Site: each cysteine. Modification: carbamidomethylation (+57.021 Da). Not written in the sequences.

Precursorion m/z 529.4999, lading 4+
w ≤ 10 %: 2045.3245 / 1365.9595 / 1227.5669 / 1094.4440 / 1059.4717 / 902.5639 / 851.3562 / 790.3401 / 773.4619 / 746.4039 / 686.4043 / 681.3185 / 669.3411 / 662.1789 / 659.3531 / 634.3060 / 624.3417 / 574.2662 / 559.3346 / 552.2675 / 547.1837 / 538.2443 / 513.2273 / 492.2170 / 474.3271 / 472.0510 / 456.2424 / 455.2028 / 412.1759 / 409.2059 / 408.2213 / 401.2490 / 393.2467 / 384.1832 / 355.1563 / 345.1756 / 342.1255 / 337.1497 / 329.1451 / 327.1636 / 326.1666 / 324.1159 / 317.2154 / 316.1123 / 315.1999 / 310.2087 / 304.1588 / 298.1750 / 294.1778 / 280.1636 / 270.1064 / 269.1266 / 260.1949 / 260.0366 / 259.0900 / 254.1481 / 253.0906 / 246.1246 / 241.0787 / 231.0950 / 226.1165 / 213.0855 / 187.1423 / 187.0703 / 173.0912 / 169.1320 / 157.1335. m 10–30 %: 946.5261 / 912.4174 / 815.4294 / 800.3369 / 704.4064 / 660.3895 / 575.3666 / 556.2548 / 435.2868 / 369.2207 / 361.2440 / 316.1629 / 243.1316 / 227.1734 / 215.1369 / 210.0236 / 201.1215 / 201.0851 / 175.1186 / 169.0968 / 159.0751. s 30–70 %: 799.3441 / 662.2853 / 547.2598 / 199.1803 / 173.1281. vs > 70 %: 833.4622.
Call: VSKDAEEEPAFLHDGWER (0.90)
Chemical formula: C93H135N25O32
Intensity explained: 26%
Bonds covered: 8 of 17
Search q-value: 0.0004
Measured neutral mass: 2113.970 Da
Order taken from the database: V1-K3, D4-E8, P9-F11, G15-W16
Interpreted peaks: b2-H2O at 169.10, y1 at 175.12, b3-NH3 at 298.18, y2 at 304.16, b3 at 315.20, DAE internal at 316.11, PAF internal at 316.16, y4 at 547.26, y5 at 662.29, y6 at 799.34, y7 at 912.42, y10 at 1227.57

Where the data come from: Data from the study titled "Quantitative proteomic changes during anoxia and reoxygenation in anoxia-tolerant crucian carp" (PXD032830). Conditions of this sample: organism: Carassius carassius. Digest: trypsin. Acquisition instrument: Q Exactive.